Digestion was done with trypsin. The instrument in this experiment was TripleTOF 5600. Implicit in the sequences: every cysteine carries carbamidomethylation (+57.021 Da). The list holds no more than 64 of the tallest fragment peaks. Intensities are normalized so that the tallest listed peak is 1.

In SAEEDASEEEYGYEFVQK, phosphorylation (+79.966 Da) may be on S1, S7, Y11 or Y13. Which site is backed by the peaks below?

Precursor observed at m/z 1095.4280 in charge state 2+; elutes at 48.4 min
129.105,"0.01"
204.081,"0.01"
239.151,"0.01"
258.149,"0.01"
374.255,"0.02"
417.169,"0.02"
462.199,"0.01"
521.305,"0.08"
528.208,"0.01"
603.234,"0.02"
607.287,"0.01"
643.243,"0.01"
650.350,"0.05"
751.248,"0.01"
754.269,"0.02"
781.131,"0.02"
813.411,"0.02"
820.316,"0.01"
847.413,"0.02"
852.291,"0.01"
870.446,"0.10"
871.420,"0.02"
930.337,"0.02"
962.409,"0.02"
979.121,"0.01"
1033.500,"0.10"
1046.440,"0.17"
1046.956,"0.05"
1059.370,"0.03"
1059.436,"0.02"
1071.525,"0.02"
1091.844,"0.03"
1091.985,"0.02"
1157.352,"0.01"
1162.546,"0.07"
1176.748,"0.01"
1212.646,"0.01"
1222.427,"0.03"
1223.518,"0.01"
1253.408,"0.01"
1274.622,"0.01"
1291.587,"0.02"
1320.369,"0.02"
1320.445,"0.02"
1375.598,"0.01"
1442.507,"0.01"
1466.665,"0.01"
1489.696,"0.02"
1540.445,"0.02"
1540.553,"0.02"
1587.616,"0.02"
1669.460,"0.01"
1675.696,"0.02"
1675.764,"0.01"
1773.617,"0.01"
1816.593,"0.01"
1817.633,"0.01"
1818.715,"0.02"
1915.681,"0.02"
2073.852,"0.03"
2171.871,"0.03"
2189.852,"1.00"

Putting the modification on S7 matches y8 at 1033.500, y9 at 1162.546 and y10 at 1291.587; putting it on Y11 does not. Supporting ion data: b4 at 417.169, b6 at 603.234 and y12 at 1587.616. Fit: S7, not S1. Agreement with y7 at 870.446, y8 at 1033.500 and y9 at 1162.546 is found for S7 but not for Y13. The site is S7, and the peptide is written SAEEDAS[+79.9663]EEEYGYEFVQK.

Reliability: 0.99
Identified fragments:
  258.149 y2-NH3
  417.169 b4
  521.305 y4
  603.234 b6
  650.350 y5
  813.411 y6
  870.446 y7
  930.337 b9-H3PO4
  1033.500 y8
  1046.440 parent-H3PO4^2+
  1059.370 b10-H3PO4
  1157.352 b10
  1162.546 y9
  1222.427 b11-H3PO4
  1291.587 y10
  1442.507 b13-H3PO4
  1587.616 y12
  1675.696 y14-H3PO4
  1816.593 b15
  1915.681 b16
  2189.852 parent